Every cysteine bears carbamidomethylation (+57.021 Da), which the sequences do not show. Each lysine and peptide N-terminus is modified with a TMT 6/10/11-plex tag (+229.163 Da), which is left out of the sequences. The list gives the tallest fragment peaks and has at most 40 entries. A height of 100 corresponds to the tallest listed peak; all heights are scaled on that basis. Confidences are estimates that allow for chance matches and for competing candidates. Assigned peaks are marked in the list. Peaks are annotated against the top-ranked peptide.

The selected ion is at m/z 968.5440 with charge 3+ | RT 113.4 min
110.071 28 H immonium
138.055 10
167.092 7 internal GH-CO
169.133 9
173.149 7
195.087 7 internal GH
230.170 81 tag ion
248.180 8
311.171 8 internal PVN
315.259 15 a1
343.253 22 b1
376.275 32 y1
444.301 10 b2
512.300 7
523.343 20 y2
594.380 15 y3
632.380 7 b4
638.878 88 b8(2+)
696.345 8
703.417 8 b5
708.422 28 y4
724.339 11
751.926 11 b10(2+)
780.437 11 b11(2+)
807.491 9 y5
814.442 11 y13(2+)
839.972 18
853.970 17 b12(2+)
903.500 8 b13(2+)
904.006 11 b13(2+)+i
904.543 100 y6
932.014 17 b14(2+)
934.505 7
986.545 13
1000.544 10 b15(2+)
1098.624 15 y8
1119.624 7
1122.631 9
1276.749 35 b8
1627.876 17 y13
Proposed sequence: LTSTATKDPEGFVGHPVNAFK
Confidence in the match: very strong
Formula: C124[13C]12H214N29[15N]3O37
Error: -2.1 ppm
Share of listed intensity explained: 85%
Bond coverage: 16 of 20
From protein: Prolyl 4-hydroxylase subunit alpha-1 (P4ha1, Q60715)
Protein positions: 66-86
Measured neutral mass: 2902.610 Da

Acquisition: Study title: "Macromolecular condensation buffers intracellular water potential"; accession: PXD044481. The sample under study is from Mus musculus. Recorded for this sample: material: primary lung fibroblasts; tmt channels: control, hypoosmotic, hyperosmotic, low temperature, high temperature (duplicates) mixed in one run. The enzyme used for digestion was trypsin. The peptide ions were fragmented by HCD; the mass spectrometer was Q Exactive.